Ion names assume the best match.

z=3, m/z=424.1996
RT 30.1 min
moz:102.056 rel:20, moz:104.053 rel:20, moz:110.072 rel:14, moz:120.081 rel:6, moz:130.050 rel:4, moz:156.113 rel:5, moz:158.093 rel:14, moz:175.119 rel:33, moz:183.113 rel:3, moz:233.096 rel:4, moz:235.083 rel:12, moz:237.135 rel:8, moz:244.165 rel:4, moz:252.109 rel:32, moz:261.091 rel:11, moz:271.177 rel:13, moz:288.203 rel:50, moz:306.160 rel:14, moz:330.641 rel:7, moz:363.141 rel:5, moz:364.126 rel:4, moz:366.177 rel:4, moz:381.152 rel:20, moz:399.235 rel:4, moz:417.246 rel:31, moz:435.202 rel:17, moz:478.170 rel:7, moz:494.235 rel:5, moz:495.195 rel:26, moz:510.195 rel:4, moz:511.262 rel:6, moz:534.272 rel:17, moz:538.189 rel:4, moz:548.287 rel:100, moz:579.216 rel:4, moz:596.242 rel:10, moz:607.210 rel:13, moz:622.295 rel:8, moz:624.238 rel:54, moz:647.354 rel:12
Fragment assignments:
m/z 102.056: imm E
m/z 104.053: imm M
m/z 110.072: imm H
m/z 158.093: y1-NH3
m/z 175.119: y1
m/z 233.096: internal-ME-CO
m/z 235.083: b2-NH3
m/z 252.109: b2
m/z 261.091: internal-ME
m/z 271.177: y2-NH3
m/z 288.203: y2
m/z 363.141: b3-H2O
m/z 364.126: b3-NH3
m/z 381.152: b3
m/z 399.235: y3-H2O
m/z 417.246: y3
m/z 478.170: b4-NH3
m/z 495.195: b4
m/z 510.195: internal-HENE
m/z 548.287: y4
m/z 596.242: a5
m/z 607.210: b5-NH3
m/z 624.238: b5
m/z 647.354: y5
Peptide: NHENEVMELR
Confidence in the match: almost certain, 99%
Next best: nothing close
Precursor error: -0.2 ppm
Share of listed intensity explained: 81%
Cleavages seen: 8 of 9
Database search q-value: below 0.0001
Observed mass: 1269.577 Da
Residues whose order the peaks leave open: N1-H2

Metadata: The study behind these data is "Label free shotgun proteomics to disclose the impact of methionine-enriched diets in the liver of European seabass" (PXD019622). Sample from Dicentrarchus labrax. Sample details: material: liver; time: 85 days of feeding. Digested with trypsin. For these measurements the instrument was Q Exactive.